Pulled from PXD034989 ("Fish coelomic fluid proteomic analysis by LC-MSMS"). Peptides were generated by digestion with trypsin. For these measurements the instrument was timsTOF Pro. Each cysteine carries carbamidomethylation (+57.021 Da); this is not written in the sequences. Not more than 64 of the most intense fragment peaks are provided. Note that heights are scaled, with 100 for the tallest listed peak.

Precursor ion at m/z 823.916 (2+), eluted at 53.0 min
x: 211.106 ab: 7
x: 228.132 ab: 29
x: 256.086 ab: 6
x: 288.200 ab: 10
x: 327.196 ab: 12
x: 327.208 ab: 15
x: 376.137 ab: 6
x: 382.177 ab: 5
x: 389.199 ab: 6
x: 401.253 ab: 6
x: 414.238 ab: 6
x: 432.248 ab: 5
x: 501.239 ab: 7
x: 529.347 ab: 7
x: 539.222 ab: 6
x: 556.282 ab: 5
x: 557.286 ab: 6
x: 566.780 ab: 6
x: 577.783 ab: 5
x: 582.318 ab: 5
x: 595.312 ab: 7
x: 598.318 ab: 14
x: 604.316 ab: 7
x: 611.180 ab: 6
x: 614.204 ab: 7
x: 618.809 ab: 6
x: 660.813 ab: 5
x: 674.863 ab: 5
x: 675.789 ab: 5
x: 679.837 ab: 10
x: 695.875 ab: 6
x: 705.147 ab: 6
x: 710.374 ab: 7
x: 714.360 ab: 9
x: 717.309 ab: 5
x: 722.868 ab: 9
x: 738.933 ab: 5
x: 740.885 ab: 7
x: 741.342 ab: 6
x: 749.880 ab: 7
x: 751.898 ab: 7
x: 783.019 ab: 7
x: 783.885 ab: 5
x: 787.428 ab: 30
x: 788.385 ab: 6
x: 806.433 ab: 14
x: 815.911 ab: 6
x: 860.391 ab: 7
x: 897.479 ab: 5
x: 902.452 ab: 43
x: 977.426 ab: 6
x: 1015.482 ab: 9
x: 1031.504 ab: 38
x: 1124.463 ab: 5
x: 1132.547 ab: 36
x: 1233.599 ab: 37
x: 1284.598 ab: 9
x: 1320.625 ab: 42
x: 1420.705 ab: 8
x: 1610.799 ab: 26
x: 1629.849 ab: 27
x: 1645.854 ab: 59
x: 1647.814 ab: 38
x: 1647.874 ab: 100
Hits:
  LNVSTTEDEEQILR [confident]
Modifications: none; Bonds covered: 9 of 13; From protein: Uncharacterized protein LOC109053368 (LOC109053368, A0A9Q9V020); Position in protein: 10-23; Residues the ladder does not order: L1-N2, Q11-I12, L13-R14
Ion assignments: 288.200 [y2]; 529.347 [y4]; 787.428 [y6]; 902.452 [y7]; 1031.504 [y8]; 1132.547 [y9]; 566.780 [y9^2+]; 1233.599 [y10]; 1320.625 [y11]; 660.813 [y11^2+]; 228.132 [b2]; 327.208 [b3]; 414.238 [b4]; 860.391 [b8]; 211.106 [b2-NH3]; 598.318 [b6-H2O]